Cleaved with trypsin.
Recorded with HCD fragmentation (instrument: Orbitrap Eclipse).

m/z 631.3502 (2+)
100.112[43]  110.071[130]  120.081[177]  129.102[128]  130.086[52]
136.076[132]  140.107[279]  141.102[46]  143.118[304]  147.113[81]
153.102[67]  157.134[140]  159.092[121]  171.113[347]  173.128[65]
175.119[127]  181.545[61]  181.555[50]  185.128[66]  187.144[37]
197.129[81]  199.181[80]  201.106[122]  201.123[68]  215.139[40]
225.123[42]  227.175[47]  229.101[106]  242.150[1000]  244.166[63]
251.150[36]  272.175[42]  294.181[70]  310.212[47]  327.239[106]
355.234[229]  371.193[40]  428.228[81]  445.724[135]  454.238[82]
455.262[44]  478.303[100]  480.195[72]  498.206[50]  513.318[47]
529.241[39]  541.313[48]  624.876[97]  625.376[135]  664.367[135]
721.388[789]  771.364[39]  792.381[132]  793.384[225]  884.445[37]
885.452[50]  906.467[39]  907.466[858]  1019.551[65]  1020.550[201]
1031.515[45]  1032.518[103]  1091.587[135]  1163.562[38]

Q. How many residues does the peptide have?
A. 11 residues.

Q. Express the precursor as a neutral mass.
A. The m/z less the proton mass (1.00728), all multiplied by 2, is 1260.686 Da.

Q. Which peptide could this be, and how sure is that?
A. GIALWGGEK[+56.0262]FK, 90%

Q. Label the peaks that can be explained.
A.
120.081,imm. F
129.102,y_1-H2O
130.086,y_1-NH3
143.118,a_2
147.113,y_1
153.102,b_2-H2O
157.134,internal-IA-CO
159.092,imm. W
171.113,b_2
185.128,internal-IA
242.150,b_3
294.181,y_2
327.239,a_4
355.234,b_4
371.193,internal-GEK[+56.0262]
428.228,internal-ALWG
445.724,y_7-NH3++
454.238,y_7++
478.303,y_3
513.318,a_5
541.313,b_5
664.367,y_5
721.388,y_6
907.466,y_7
1020.550,y_8
1091.587,y_9

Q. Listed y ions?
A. y1, y2, y3, y5, y6, y7, y8 and y9.

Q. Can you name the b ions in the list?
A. b2, b3, b4 and b5.

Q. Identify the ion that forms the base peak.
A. m/z 242.150: b_3, the first 3 residues (GIA), charge 1+.

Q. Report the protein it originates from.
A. Eukaryotic translation initiation factor 3 subunit B (EIF3B, P55884, Homo sapiens), residues 356 to 366.